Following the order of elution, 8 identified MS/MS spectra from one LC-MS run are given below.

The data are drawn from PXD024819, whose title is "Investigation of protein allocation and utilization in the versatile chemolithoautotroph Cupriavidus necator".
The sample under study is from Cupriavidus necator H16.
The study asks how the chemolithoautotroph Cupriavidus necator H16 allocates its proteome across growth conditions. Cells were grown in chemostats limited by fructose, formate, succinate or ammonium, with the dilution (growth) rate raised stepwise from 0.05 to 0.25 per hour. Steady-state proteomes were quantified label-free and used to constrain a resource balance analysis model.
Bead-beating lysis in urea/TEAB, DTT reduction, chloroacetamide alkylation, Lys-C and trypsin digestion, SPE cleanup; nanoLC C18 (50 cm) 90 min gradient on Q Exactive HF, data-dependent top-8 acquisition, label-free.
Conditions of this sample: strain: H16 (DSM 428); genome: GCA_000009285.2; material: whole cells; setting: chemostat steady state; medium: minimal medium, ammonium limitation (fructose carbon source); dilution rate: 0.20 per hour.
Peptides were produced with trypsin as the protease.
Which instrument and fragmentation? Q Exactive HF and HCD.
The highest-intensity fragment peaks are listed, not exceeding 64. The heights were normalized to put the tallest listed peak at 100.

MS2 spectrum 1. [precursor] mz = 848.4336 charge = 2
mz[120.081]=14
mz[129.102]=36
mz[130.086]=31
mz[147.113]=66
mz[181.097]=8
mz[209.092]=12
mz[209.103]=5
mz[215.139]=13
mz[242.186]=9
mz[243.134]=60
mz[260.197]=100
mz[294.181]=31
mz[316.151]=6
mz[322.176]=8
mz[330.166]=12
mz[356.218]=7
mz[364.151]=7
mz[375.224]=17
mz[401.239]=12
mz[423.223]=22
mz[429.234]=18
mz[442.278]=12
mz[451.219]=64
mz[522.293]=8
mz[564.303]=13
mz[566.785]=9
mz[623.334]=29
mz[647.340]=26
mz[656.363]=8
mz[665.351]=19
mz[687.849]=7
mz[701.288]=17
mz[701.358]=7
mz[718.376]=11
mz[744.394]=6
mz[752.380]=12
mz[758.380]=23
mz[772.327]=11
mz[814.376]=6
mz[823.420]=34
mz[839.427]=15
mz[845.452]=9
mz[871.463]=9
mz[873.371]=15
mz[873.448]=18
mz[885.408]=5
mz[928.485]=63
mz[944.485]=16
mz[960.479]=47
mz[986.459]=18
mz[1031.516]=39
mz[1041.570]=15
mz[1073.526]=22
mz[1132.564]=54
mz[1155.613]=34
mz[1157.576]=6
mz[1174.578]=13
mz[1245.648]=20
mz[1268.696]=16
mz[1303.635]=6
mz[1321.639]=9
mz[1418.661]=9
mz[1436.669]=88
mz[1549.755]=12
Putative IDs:
- [-17.0265]-QPLELTAHAETFDIK (confidence 0.99)
Modifications: cyclisation to pyroglutamate on the N-terminus
Explained intensity: 76%
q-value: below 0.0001
Fragment matches: 147.113 (y1 +K); 260.197 (y2 +I); 375.224 (y3 +D); 522.293 (y4 +F); 623.334 (y5 +T); 752.380 (y6 +E); 823.420 (y7 +A); 960.479 (y8 +H); 1031.516 (y9 +A); 1132.564 (y10 +T); 566.785 (y10++); 1245.648 (y11 +L); 687.849 (y12++ +E); 744.394 (y13++ +L); 209.092 (b2 +[-17.0265]-QP); 322.176 (b3 +L); 451.219 (b4 +E); 564.303 (b5 +L); 665.351 (b6 +T); 873.448 (b8 +AH); 944.485 (b9 +A); 1073.526 (b10 +E); 1174.578 (b11 +T); 1321.639 (b12 +F); 1436.669 (b13 +D); 1549.755 (b14 +I); 129.102 (y1-H2O); 130.086 (y1-NH3); 242.186 (y2-H2O); 647.340 (b6-H2O); 718.376 (b7-H2O); 1303.635 (b12-H2O); 1418.661 (b13-H2O); 181.097 (a2); 294.181 (a3); 423.223 (a4); 845.452 (a8); 839.427 (precursor-H2O++); 209.103 (int AH); 243.134 (int LE); 356.218 (int LEL); 364.151 (int TFD); 120.081 (imm F)
Probable second peptide in the scan: ITDVINIGIGGSDLGPR [z=2] - 215.139 (b2); 330.166 (b3); 429.234 (b4); 442.278 (y4); 656.363 (b6); 701.358 (y7); 758.380 (y8); 871.463 (y9); 928.485 (y10); 1041.570 (y11); 1155.613 (y12); 1268.696 (y13)

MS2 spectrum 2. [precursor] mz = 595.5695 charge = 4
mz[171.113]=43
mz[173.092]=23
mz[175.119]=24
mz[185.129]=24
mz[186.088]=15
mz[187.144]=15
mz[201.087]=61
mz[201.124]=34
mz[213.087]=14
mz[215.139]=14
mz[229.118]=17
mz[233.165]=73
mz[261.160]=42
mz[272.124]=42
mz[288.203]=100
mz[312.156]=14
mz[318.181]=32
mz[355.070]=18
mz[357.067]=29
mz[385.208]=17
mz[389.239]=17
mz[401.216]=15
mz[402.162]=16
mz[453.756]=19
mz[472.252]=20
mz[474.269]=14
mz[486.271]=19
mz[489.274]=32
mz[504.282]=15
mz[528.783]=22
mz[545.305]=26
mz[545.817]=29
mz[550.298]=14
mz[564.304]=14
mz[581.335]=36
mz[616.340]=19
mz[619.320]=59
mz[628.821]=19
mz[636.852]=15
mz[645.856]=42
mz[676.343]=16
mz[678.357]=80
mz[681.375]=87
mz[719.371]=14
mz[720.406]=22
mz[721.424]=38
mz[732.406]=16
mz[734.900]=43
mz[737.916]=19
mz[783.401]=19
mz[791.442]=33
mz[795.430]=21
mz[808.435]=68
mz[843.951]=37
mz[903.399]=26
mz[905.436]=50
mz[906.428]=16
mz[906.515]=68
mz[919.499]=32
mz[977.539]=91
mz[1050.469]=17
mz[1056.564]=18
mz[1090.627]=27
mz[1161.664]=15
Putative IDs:
- LFGSVTNADIAEALAGQGFKLEK (confidence 0.99)
Modifications: none
Explained intensity: 49%
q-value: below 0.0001
Fragment matches: 389.239 (y3 +LEK); 721.424 (y6 +GFK); 453.756 (y8++ +GQ); 977.539 (y9 +A); 489.274 (y9++); 1090.627 (y10 +L); 545.817 (y10++); 1161.664 (y11 +A); 581.335 (y11++); 645.856 (y12++ +E); 681.375 (y13++ +A); 737.916 (y14++ +I); 795.430 (y15++ +D); 261.160 (b2 +LF); 318.181 (b3 +G); 504.282 (b5 +SV); 719.371 (b7 +TN); 905.436 (b9 +AD); 636.852 (y12-H2O++); 486.271 (b5-H2O); 233.165 (a2); 173.092 (int AE-CO); 185.129 (int IA); 186.088 (int NA); 201.087 (int AE); 201.124 (int VT); 229.118 (int DI); 272.124 (int AEA); 385.208 (int IAEA); 402.162 (int TNAD)
Probable second peptide in the scan: VAFLVEAHQAGIFDIR [z=3] - 171.113 (b2); 175.119 (y1); 288.203 (y2); 550.298 (y4); 720.406 (y6); 791.442 (y7); 919.499 (y8); 1056.564 (y9)

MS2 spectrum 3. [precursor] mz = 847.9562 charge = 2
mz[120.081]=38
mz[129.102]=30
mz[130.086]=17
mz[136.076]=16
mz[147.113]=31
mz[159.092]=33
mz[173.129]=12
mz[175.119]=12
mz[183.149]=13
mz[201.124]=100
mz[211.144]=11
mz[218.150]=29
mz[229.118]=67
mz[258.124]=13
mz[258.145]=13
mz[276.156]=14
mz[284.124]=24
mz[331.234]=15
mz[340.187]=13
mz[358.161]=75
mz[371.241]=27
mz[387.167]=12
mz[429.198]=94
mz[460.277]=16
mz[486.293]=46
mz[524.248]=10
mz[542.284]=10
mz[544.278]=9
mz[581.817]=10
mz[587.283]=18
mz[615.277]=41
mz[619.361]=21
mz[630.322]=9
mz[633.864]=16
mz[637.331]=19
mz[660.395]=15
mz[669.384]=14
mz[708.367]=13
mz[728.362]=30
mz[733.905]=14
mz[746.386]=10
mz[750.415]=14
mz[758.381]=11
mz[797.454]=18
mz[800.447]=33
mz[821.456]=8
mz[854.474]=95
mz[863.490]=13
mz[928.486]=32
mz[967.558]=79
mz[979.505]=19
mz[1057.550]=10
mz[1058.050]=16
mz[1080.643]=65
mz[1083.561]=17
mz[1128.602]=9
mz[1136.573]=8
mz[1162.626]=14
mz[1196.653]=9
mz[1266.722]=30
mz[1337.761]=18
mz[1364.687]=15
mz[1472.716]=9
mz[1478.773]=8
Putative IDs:
- DIEAWLIGHTVELAK (confidence 0.99)
Modifications: none
Explained intensity: 64%
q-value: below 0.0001
Fragment matches: 147.113 (y1 +K); 218.150 (y2 +A); 331.234 (y3 +L); 460.277 (y4 +E); 660.395 (y6 +TV); 797.454 (y7 +H); 854.474 (y8 +G); 967.558 (y9 +I); 1080.643 (y10 +L); 1266.722 (y11 +W); 633.864 (y11++); 1337.761 (y12 +A); 669.384 (y12++); 733.905 (y13++ +E); 229.118 (b2 +DI); 358.161 (b3 +E); 429.198 (b4 +A); 615.277 (b5 +W); 728.362 (b6 +L); 1136.573 (b10); 1364.687 (b12 +VE); 129.102 (y1-H2O); 130.086 (y1-NH3); 201.124 (a2); 587.283 (a5); 258.124 (int AW); 387.167 (int EAW); 159.092 (imm W)

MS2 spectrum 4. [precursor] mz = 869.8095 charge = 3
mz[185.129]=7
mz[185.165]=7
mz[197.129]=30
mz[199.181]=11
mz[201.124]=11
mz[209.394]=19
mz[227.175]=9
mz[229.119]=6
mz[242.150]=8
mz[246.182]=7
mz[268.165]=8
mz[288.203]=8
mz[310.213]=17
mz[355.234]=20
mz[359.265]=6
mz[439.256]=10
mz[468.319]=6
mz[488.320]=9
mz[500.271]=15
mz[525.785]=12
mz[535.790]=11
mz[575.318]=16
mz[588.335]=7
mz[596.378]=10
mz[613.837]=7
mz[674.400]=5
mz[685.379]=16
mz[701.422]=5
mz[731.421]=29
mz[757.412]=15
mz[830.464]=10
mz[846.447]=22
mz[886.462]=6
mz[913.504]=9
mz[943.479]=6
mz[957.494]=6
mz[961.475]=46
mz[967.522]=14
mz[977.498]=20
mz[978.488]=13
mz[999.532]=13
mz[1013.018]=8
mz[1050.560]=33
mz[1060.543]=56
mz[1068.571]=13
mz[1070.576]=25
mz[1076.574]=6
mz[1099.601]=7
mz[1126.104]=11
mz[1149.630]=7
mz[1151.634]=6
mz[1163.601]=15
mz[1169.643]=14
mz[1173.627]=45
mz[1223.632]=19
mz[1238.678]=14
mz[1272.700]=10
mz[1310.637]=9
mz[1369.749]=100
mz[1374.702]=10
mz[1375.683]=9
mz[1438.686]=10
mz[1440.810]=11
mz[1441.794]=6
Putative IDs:
- IIQLQQDGATVAPVIVDDGWTVLR (confidence 0.99)
Modifications: none
Explained intensity: 58%
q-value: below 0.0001
Fragment matches: 288.203 (y2 +LR); 488.320 (y4 +TV); 674.400 (y5 +W); 731.421 (y6 +G); 846.447 (y7 +D); 961.475 (y8 +D); 1060.543 (y9 +V); 1173.627 (y10 +I); 1272.700 (y11 +V); 1369.749 (y12 +P); 685.379 (y12++); 227.175 (b2 +II); 355.234 (b3 +Q); 468.319 (b4 +L); 596.378 (b5 +Q); 967.522 (b9); 1068.571 (b10 +T); 1238.678 (b12 +VA); 1050.560 (b10-H2O); 1149.630 (b11-H2O); 199.181 (a2); 197.129 (int PV); 201.124 (int TV); 242.150 (int IQ); 268.165 (int VAP); 310.213 (int PVI)

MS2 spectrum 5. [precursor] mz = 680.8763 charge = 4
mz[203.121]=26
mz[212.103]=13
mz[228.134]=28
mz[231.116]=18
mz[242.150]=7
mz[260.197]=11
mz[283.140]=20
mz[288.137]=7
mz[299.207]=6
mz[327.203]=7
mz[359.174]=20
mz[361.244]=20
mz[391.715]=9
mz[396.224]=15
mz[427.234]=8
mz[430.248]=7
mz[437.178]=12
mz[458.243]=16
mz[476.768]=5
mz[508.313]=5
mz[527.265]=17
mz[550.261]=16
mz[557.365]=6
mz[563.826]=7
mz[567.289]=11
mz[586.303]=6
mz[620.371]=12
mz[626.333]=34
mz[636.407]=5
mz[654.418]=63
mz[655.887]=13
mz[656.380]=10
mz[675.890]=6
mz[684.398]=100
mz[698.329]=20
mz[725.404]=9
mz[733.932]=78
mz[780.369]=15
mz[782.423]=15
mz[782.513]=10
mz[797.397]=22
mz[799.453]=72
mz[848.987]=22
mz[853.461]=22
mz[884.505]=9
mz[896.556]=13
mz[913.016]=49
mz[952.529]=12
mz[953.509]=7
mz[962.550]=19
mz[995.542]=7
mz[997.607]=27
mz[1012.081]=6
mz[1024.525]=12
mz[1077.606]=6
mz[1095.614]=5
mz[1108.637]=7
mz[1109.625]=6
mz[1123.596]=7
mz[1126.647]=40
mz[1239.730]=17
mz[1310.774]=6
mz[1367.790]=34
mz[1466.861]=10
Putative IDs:
- GNPNALMVVGAVMVGAIETNKPPVTLK (confidence 0.99)
Modifications: none
Explained intensity: 87%
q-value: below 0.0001
Fragment matches: 260.197 (y2 +LK); 361.244 (y3 +T); 557.365 (y5 +PV); 654.418 (y6 +P); 782.513 (y7 +K); 896.556 (y8 +N); 997.607 (y9 +T); 1126.647 (y10 +E); 563.826 (y10++); 1239.730 (y11 +I); 620.371 (y11++); 1310.774 (y12 +A); 655.887 (y12++); 1367.790 (y13 +G); 684.398 (y13++); 1466.861 (y14 +V); 733.932 (y14++); 799.453 (y15++ +M); 848.987 (y16++ +V); 884.505 (y17++ +A); 913.016 (y18++ +G); 962.550 (y19++ +V); 1012.081 (y20++ +V); 1077.606 (y21++ +M); 567.289 (b6); 698.329 (b7 +M); 797.397 (b8 +V); 1024.525 (b11 +VGA); 1123.596 (b12 +V); 636.407 (y6-H2O); 1108.637 (y10-H2O); 1109.625 (y10-NH3); 675.890 (y13-NH3++); 437.178 (b5-NH3); 550.261 (b6-NH3); 780.369 (b8-NH3); 203.121 (int MV-CO); 212.103 (int NP); 228.134 (int VGA); 231.116 (int MV); 242.150 (int GAI); 283.140 (int PNA); 288.137 (int MVG); 327.203 (int VVGA); 359.174 (int GAVM); 396.224 (int PNAL); 508.313 (int PPVTL); 527.265 (int PNALM); 626.333 (int PNALMV)

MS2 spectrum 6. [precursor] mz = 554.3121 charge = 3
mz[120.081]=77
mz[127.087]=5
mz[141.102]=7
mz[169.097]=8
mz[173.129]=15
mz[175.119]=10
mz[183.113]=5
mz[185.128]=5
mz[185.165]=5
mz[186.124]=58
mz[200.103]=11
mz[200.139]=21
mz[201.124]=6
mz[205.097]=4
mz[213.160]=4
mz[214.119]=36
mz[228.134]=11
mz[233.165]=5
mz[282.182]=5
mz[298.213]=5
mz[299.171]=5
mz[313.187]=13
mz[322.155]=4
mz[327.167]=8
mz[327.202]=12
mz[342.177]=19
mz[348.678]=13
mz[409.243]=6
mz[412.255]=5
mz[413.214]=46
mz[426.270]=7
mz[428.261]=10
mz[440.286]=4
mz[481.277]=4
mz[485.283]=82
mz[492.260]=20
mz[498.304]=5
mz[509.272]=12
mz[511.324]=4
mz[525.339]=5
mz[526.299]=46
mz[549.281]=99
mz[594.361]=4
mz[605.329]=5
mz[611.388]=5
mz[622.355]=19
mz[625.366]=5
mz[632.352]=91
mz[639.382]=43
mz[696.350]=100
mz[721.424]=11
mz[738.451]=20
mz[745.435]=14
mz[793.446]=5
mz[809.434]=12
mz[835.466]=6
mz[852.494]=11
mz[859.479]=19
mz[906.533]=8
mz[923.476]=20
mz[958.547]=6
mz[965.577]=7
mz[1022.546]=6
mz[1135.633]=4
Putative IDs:
- NVQAILVNIFGGIM[+15.9949]R (confidence 0.99)
Modifications: oxidation on M14
Explained intensity: 91%
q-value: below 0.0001
Fragment matches: 175.119 (y1 +R); 322.155 (y2 +M[+15.9949]); 492.260 (y4 +GI); 549.281 (y5 +G); 696.350 (y6 +F); 348.678 (y6++); 809.434 (y7 +I); 923.476 (y8 +N); 1022.546 (y9 +V); 1135.633 (y10 +L); 214.119 (b2 +NV); 342.177 (b3 +Q); 413.214 (b4 +A); 526.299 (b5 +I); 639.382 (b6 +L); 738.451 (b7 +V); 852.494 (b8 +N); 965.577 (b9 +I); 428.261 (y4-CH4SO); 485.283 (y5-CH4SO); 632.352 (y6-CH4SO); 745.435 (y7-CH4SO); 859.479 (y8-CH4SO); 958.547 (y9-CH4SO); 509.272 (b5-NH3); 622.355 (b6-NH3); 721.424 (b7-NH3); 835.466 (b8-NH3); 186.124 (a2); 498.304 (a5); 611.388 (a6); 185.128 (int AI); 185.165 (int LV-CO); 200.103 (int QA); 200.139 (int VQ-CO); 205.097 (int FG); 213.160 (int LV); 228.134 (int VQ); 298.213 (int AIL); 299.171 (int VQA); 313.187 (int QAI); 327.202 (int LVN); 412.255 (int VQAI); 426.270 (int QAIL); 440.286 (int ILVN); 120.081 (imm F)

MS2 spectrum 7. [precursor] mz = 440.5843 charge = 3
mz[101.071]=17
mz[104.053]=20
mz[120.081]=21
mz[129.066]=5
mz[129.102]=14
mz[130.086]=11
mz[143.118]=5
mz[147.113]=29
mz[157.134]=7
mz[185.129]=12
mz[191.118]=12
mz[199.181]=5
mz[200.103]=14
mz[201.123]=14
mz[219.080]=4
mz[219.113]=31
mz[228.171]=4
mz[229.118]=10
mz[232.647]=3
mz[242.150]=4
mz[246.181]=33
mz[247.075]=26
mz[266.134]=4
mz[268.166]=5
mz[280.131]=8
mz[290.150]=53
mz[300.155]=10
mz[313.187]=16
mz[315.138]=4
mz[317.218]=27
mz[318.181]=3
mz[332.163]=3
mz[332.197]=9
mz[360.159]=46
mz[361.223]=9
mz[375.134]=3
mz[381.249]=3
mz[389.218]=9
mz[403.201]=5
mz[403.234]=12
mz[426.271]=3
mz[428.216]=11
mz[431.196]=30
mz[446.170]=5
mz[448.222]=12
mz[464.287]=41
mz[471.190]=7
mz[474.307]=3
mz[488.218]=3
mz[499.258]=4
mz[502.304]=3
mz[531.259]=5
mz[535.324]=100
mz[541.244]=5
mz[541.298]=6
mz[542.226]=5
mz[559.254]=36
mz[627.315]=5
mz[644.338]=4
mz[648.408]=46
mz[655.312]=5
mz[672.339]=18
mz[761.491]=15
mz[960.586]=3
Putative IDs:
- MDIAQLLAFAVK (confidence 0.99)
Modifications: none
Explained intensity: 90%
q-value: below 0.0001
Fragment matches: 147.113 (y1 +K); 246.181 (y2 +V); 317.218 (y3 +A); 464.287 (y4 +F); 232.647 (y4++); 535.324 (y5 +A); 268.166 (y5++); 648.408 (y6 +L); 761.491 (y7 +L); 381.249 (y7++); 960.586 (y9 +AQ); 247.075 (b2 +MD); 360.159 (b3 +I); 431.196 (b4 +A); 559.254 (b5 +Q); 672.339 (b6 +L); 129.102 (y1-H2O); 130.086 (y1-NH3); 228.171 (y2-H2O); 541.244 (b5-H2O); 542.226 (b5-NH3); 655.312 (b6-NH3); 219.080 (a2); 332.163 (a3); 403.201 (a4); 531.259 (a5); 157.134 (int IA-CO); 185.129 (int IA); 191.118 (int AF-CO); 200.103 (int AQ); 201.123 (int DI-CO); 219.113 (int AF); 229.118 (int DI); 242.150 (int QL); 290.150 (int AFA); 300.155 (int DIA); 313.187 (int IAQ); 318.181 (int FAV); 332.197 (int LAF); 389.218 (int AFAV); 403.234 (int LAFA); 426.271 (int IAQL); 428.216 (int DIAQ); 101.071 (imm Q); 104.053 (imm M); 120.081 (imm F)

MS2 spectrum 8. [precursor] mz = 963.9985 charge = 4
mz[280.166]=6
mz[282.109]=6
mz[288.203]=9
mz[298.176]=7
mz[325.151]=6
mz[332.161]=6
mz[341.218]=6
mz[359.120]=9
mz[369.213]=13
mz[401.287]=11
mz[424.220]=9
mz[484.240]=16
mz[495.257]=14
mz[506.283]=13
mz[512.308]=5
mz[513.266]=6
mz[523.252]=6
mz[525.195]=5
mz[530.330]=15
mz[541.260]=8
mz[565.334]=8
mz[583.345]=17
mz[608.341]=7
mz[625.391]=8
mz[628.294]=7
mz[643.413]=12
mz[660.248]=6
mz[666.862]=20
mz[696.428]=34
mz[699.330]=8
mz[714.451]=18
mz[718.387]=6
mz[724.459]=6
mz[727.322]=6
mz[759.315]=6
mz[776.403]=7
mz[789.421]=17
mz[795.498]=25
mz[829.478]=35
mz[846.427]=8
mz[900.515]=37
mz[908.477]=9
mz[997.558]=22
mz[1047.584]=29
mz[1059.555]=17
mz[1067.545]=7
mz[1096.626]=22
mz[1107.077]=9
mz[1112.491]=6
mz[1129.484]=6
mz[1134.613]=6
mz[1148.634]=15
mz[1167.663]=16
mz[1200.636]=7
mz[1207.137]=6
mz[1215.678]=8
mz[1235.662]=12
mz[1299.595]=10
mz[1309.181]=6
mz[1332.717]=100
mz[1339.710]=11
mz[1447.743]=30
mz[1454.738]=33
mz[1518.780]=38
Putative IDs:
- APVTTLIVSDVAGDDPSAIASGPTVADPSTFADALEILR (confidence 0.99)
Modifications: none
Explained intensity: 72%
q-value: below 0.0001
Fragment matches: 288.203 (y2 +LR); 401.287 (y3 +I); 530.330 (y4 +E); 643.413 (y5 +L); 714.451 (y6 +A); 829.478 (y7 +D); 900.515 (y8 +A); 1047.584 (y9 +F); 1148.634 (y10 +T); 1235.662 (y11 +S); 1332.717 (y12 +P); 666.862 (y12++); 1447.743 (y13 +D); 1518.780 (y14 +A); 908.477 (y17++ +PTV); 369.213 (b4); 583.345 (b6 +TL); 696.428 (b7 +I); 795.498 (b8 +V); 997.558 (b10 +SD); 1096.626 (b11 +V); 1167.663 (b12 +A); 1339.710 (b14 +GD); 1454.738 (b15 +D); 565.334 (b6-H2O); 341.218 (a4); 280.166 (int PVT-H2O); 298.176 (int PVT); 359.120 (int AGDD); 484.240 (int PTVAD); 512.308 (int PVTTL); 625.391 (int PVTTLI)